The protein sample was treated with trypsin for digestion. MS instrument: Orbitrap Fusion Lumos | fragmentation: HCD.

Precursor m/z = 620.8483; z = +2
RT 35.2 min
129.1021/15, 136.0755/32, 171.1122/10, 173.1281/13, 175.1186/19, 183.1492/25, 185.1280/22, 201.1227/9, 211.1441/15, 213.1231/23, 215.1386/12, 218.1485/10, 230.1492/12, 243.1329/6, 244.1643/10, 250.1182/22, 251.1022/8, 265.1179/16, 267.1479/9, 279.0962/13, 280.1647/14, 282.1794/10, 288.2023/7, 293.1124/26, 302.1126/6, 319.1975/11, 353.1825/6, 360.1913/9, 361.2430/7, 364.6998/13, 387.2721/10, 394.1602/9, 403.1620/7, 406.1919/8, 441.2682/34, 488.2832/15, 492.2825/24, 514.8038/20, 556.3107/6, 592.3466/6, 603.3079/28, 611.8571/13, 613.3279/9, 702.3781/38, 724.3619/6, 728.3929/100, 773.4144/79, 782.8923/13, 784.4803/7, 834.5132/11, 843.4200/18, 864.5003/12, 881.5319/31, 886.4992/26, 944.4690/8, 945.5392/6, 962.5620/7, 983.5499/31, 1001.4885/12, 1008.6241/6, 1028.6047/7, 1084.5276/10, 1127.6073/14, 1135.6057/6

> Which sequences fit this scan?
1) LGSPLAVDEALR: 99%

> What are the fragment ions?
171.1122 [b2+] | 175.1186 [y1+] | 230.1492 [a3+] | 282.1794 [internal PLA] | 288.2023 [y2+] | 488.2832 [y4+] | 492.2825 [y9++] | 603.3079 [y5+] | 702.3781 [y6+] | 773.4144 [y7+] | 886.4992 [y8+] | 983.5499 [y9+] | 1127.6073 [y11+]

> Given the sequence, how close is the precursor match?
Calculated m/z: 620.8484; error: -0.2 ppm.

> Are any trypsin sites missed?
Zero.